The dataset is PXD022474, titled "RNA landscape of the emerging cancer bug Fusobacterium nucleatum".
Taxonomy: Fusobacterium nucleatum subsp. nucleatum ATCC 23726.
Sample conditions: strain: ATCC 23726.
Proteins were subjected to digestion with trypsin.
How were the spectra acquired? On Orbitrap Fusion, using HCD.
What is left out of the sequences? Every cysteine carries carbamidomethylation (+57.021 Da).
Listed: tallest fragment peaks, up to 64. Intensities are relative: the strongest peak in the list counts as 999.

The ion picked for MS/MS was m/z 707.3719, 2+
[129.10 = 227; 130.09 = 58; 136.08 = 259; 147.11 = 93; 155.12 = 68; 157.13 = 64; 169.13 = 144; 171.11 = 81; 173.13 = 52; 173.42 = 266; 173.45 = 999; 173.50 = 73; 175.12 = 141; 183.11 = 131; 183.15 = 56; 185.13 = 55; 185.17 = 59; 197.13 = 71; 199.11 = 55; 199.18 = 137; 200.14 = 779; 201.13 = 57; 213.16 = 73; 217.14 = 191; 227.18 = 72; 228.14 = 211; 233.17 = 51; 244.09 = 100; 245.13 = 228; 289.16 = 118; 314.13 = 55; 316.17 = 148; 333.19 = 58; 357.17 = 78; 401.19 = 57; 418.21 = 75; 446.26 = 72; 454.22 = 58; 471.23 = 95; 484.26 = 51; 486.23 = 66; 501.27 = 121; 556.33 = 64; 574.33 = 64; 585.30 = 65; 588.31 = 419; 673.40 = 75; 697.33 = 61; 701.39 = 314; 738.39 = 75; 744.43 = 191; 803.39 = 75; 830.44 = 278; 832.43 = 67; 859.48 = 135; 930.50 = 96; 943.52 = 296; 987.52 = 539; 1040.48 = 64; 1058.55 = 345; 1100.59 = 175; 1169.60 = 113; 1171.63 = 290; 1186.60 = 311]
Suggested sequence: NIQDLEIGLENR 99%
Modifications: none | Calculated monoisotopic mass: 1412.7260 Da | Precursor mass error: +2.3 ppm | Intensity explained: 36% | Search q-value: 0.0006 | Organism: Fusobacterium nucleatum
Assigned peaks:
ion	m/z
y1	175.12
a2	200.14
b2	228.14
y2	289.16
y3	418.21
b4	471.23
y10-NH3++	585.30
y5	588.31
y6	701.39
y7	830.44
y8	943.52
y9	1058.55
y10-NH3	1169.60
y10	1186.60